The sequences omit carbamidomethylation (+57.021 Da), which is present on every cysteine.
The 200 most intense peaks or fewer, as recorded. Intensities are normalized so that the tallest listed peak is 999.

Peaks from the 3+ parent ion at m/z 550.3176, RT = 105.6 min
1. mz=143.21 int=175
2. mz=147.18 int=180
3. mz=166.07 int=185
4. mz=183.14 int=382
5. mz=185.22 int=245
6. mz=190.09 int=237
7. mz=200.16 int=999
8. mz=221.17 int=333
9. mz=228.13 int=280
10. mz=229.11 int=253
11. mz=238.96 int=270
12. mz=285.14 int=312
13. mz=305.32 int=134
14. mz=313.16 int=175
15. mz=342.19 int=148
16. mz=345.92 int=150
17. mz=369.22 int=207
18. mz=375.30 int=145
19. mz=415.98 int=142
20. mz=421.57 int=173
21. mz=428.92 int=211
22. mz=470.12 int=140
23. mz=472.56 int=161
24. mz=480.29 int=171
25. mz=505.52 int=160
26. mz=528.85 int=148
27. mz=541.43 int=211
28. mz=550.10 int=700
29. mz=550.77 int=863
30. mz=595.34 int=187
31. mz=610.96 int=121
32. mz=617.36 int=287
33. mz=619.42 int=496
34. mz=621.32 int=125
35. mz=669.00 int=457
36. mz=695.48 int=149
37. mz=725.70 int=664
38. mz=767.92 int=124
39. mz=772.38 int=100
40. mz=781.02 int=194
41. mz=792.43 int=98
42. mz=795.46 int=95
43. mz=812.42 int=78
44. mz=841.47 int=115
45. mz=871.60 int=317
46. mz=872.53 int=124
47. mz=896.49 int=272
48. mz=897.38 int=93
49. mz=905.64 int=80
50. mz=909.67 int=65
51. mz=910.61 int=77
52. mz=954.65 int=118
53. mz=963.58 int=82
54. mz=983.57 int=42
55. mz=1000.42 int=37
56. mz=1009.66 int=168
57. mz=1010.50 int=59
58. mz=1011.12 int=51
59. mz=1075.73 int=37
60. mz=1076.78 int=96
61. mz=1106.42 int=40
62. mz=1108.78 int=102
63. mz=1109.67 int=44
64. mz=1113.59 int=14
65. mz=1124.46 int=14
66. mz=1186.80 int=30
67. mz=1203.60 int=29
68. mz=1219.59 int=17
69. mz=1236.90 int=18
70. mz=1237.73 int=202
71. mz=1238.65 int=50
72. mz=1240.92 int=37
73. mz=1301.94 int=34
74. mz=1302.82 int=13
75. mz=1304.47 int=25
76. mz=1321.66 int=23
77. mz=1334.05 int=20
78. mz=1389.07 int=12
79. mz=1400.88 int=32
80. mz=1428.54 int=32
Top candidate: AQIVEVLTHLVANNK
Conf.: confident
Lower-ranked matches: nothing close
PTMs: none; Calculated mass: 1647.9308 Da; Precursor mass error: +0.1 ppm; Intensity explained: 39%; Backbone bonds with an ion: 9 of 14; Protein: Vitellogenin 7 precursor (vtg7, A3KMS4); Location: 308-322; Neutral mass: 1647.931 Da; Cleavage: one end was not made by the enzyme
What each peak is: 147.18 y1, 183.14 b2-NH3, 200.16 b2, 285.14 a3, 313.16 b3, 375.30 y3, 505.52 y9++, 541.43 b5, 619.42 y11++, 669.00 y12++, 725.70 y13++, 795.46 y7, 896.49 y8, 897.38 y8 M+1, 1009.66 y9, 1010.50 y9 M+1, 1108.78 y10, 1109.67 y10 M+1, 1186.80 b11-NH3, 1237.73 y11, 1238.65 y11 M+1

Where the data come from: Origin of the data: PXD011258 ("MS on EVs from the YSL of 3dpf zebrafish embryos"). The sample originates from Danio rerio. Sample details: material: extracellular vesicles. Protease for the digest: trypsin. Precursors were fragmented using HCD; instrument: LTQ Orbitrap. The fragment scans are low resolution (about ±0.5 m/z).